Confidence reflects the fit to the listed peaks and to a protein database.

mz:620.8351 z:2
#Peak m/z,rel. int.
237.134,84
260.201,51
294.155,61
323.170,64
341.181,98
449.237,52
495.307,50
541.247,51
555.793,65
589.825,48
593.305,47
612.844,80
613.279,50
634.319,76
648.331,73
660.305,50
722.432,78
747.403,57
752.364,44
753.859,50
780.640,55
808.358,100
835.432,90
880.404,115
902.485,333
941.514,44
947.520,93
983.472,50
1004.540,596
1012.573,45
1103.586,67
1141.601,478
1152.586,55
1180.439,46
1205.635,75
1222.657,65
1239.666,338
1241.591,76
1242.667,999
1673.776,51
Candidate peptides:
#1 VHGISLQETTR	99%
Modifications: none
Mass error: -1.2 ppm
Share of listed intensity explained: 29%
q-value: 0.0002
From protein: Isoform KvB1.2 of Voltage-gated potassium channel subunit beta-1 (KCNAB1, Q14722-3)
Neutral mass: 1239.656 Da
Order not shown by the fragments: I4-S5, Q7-R11
Interpreted peaks: 634.319 [y5], 747.403 [y6], 947.520 [y8], 1004.540 [y9], 1141.601 [y10], 237.134 [b2], 294.155 [b3]

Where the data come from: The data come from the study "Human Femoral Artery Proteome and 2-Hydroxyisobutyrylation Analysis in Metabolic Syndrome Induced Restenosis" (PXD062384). Origin (species): Homo sapiens. Proteolytic enzyme: trypsin. Tandem mass spectra were obtained on timsTOF Pro. The software merged each recognised isotope cluster into one peak at charge 1.